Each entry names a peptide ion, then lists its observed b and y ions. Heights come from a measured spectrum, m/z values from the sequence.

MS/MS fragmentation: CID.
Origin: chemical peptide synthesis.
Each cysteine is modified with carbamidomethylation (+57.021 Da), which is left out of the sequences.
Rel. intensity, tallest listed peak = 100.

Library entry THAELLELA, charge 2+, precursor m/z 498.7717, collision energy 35
203.139 7 y(2)
310.151 2 b(3)
332.182 4 y(3)
333.184 1 b(6)^2
397.706 7 b(7)^2
439.194 2 b(4)
445.266 10 y(4)
448.248 13 y(8)^2
454.248 100 b(8)^2
552.278 2 b(5)
558.350 2 y(5)
665.362 11 b(6)
794.404 44 b(7)
907.488 2 b(8)

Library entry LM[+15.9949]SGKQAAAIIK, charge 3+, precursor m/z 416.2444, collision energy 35
130.602 2 y(2)^2
147.113 3 y(1)
258.181 2 y(5)^2
260.197 6 y(2)
261.127 14 b(2)
267.141 2 b(5)^2
331.171 4 b(6)^2
348.159 2 b(3)
357.729 12 y(7)^2
366.689 7 b(7)^2
373.281 6 y(3)
402.208 8 b(8)^2
405.180 6 b(4)
421.777 4 y(8)^2
437.726 7 b(9)^2
444.318 16 y(4)
450.287 7 y(9)^2
493.803 100 y(10)^2
494.268 57 b(10)^2
515.355 22 y(5)
533.275 11 b(5)
550.810 2 b(11)^2
567.321 36 y(11)^2
586.392 18 y(6)
661.334 1 b(6)
714.451 4 y(7)
732.371 1 b(7)
874.445 3 b(9)
987.529 2 b(10)

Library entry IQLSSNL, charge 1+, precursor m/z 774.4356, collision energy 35
242.150 18 b(2)
246.145 3 y(2)
333.177 5 y(3)
355.234 31 b(3)
420.209 17 y(4)
442.266 28 b(4)
529.298 19 b(5)
533.293 100 y(5)
643.341 78 b(6)
661.352 17 y(6)

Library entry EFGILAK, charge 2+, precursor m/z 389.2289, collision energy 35
147.113 4 y(1)
218.150 14 y(2)
331.234 100 y(3)
444.318 1 y(4)
501.340 9 y(5)

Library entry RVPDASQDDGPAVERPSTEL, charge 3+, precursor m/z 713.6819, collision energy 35
256.177 1 b(2)
465.748 2 y(8)^2
468.257 2 b(4)
492.723 2 b(9)^2
521.233 5 b(10)^2
539.294 3 b(5)
546.277 35 y(5)
549.793 19 y(10)^2
569.760 3 b(11)^2
578.304 7 y(11)^2
605.278 17 b(12)^2
626.326 2 b(6)
635.817 3 y(12)^2
654.813 38 b(13)^2
693.331 3 y(13)^2
702.378 21 y(6)
719.334 5 b(14)^2
754.384 2 b(7)
797.384 100 b(15)^2
800.876 1 y(15)^2
831.421 36 y(7)
845.911 1 b(16)^2
869.411 3 b(8)
889.427 8 b(17)^2
930.489 14 y(8)
939.951 20 b(18)^2
942.435 4 y(18)^2
984.438 5 b(9)
1001.526 2 y(9)
1004.472 42 b(19)^2
1041.460 9 b(10)
1098.579 3 y(10)
1155.600 1 y(11)
1209.549 2 b(12)

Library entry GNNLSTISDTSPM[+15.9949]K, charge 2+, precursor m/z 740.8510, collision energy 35
286.115 5 b(3)
294.148 1 y(2)
391.201 23 y(3)
399.199 18 b(4)
478.233 26 y(4)
486.231 8 b(5)
498.239 1 y(9)^2
579.281 12 y(5)
587.278 5 b(6)
655.319 9 y(12)^2
694.308 21 y(6)
700.362 23 b(7)
712.340 2 y(13)^2
781.340 100 y(7)
787.394 6 b(8)
894.424 31 y(8)
902.421 5 b(9)
995.471 40 y(9)
1003.469 16 b(10)
1082.503 86 y(10)
1090.501 16 b(11)
1195.588 7 y(11)
1309.630 1 y(12)
1334.589 5 b(13)

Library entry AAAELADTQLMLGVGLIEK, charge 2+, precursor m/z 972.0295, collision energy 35
276.155 2 y(2)
343.161 4 b(4)
389.239 13 y(3)
456.245 8 b(5)
480.283 2 y(9)^2
502.324 30 y(4)
527.282 9 b(6)
536.825 2 y(10)^2
559.345 88 y(5)
600.855 4 y(11)^2
642.309 8 b(7)
651.378 2 y(12)^2
658.413 24 y(6)
708.892 2 y(13)^2
715.435 100 y(7)
743.357 13 b(8)
744.411 7 y(14)^2
800.953 7 y(15)^2
828.519 54 y(8)
865.474 11 y(16)^2
871.416 18 b(9)
900.992 3 y(17)^2
936.511 4 y(18)^2
959.559 46 y(9)
984.500 16 b(10)
1072.643 35 y(10)
1115.540 40 b(11)
1200.702 26 y(11)
1228.624 59 b(12)
1285.646 22 b(13)
1301.750 18 y(12)
1384.714 79 b(14)
1416.777 31 y(13)
1441.736 35 b(15)
1487.814 19 y(14)
1554.820 16 b(16)
1600.898 7 y(15)
1667.904 17 b(17)
1796.946 7 b(18)

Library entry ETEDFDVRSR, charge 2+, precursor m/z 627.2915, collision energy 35
231.098 1 b(2)
262.151 7 y(2)
316.677 2 y(5)^2
360.140 2 b(3)
390.212 100 y(6)^2
418.252 3 y(3)
447.725 37 y(7)^2
475.167 5 b(4)
512.246 9 y(8)^2
517.320 66 y(4)
540.236 3 b(9)^2
562.770 56 y(9)^2
737.262 10 b(6)
779.416 8 y(6)
894.443 1 y(7)
992.432 4 b(8)
1079.464 3 b(9)

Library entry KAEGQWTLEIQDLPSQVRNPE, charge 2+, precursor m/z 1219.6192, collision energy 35
514.262 2 b(5)
515.257 7 y(4)
614.326 6 y(5)
700.341 5 b(6)
742.384 3 y(6)
801.389 4 b(7)
829.416 5 y(7)
912.960 1 b(16)^2
914.473 10 b(8)
926.469 100 y(8)
1039.553 97 y(9)
1040.545 58 b(18)^2
1043.516 15 b(9)
1055.532 2 y(18)^2
1097.566 37 b(19)^2
1120.053 2 y(19)^2
1146.093 7 b(20)^2
1154.580 22 y(10)
1155.572 12 y(20)^2
1156.600 26 b(10)
1282.639 22 y(11)
1284.658 11 b(11)
1395.723 23 y(12)
1399.685 54 b(12)
1512.769 31 b(13)
1524.765 17 y(13)
1609.822 1 b(14)
1637.849 10 y(14)
1696.854 1 b(15)
1738.897 11 y(15)
1824.913 2 b(16)
1923.981 4 b(17)
1924.976 9 y(16)

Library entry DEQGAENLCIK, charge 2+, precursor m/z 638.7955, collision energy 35
245.077 11 b(2)
260.197 6 y(2)
373.135 14 b(3)
420.228 36 y(3)
430.157 9 b(4)
501.194 22 b(5)
516.761 100 y(9)^2
533.312 16 y(4)
581.282 5 y(10)^2
630.237 56 b(6)
647.354 28 y(5)
744.279 6 b(7)
776.397 55 y(6)
847.434 18 y(7)
857.364 20 b(8)
904.456 76 y(8)
1017.394 8 b(9)
1032.514 9 y(9)
1130.478 26 b(10)

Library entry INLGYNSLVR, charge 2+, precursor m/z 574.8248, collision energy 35
175.119 5 y(1)
228.134 48 b(2)
274.187 7 y(2)
341.218 21 b(3)
387.271 5 y(3)
398.240 6 b(4)
461.261 20 y(8)^2
474.303 14 y(4)
518.283 18 y(9)^2
561.303 9 b(5)
588.346 35 y(5)
675.346 6 b(6)
751.410 30 y(6)
762.378 1 b(7)
808.431 100 y(7)
875.462 3 b(8)
921.515 88 y(8)
974.531 7 b(9)
1035.558 7 y(9)

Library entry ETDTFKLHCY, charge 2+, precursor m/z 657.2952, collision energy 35
231.098 2 b(2)
342.112 71 y(2)
346.124 3 b(3)
360.679 1 y(5)^2
434.213 3 y(6)^2
447.172 4 b(4)
479.171 37 y(3)
484.737 30 y(7)^2
486.743 12 b(8)^2
542.250 32 y(8)^2
566.758 100 b(9)^2
592.255 19 y(4)
592.774 42 y(9)^2
594.241 8 b(5)
720.350 46 y(5)
722.336 3 b(6)
835.420 15 b(7)
867.418 30 y(6)
968.466 17 y(7)
972.479 54 b(8)
1083.493 15 y(8)
1132.509 1 b(9)